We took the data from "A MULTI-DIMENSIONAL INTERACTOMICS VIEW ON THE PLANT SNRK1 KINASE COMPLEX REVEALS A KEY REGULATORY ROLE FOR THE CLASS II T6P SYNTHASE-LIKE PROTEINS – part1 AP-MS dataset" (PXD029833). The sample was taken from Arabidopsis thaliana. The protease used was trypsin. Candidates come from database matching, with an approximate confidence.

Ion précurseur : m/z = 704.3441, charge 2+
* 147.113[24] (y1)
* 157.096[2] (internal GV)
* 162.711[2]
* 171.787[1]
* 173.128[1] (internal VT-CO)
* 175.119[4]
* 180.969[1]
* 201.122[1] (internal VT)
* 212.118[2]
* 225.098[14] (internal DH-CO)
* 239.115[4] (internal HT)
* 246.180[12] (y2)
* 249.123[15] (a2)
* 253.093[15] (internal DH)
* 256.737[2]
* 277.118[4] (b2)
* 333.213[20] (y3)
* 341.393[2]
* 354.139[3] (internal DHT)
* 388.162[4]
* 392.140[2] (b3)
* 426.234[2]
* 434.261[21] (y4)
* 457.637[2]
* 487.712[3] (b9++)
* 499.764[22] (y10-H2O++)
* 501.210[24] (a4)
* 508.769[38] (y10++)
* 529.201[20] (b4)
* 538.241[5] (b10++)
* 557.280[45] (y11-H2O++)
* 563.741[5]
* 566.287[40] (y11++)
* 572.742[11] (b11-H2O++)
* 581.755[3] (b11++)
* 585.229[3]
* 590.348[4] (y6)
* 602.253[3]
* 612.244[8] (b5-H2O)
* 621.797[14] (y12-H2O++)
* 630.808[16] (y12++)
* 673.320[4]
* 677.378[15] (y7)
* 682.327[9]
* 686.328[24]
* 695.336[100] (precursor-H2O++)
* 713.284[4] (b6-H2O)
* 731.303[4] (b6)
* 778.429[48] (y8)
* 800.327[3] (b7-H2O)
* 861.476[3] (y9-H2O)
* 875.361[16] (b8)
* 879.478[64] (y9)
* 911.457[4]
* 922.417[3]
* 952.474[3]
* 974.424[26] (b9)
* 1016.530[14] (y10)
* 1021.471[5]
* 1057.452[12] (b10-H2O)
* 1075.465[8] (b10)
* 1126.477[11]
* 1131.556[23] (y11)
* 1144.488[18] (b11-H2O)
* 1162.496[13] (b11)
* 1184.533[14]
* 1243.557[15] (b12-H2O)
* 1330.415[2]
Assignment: FEDHTTSGVTSVK
Reliability: high
Modified residues: none
Formula: C60H94N16O23
Calculated mass: 1406.6678 Da
Organism: Arabidopsis thaliana
Order taken from the database: none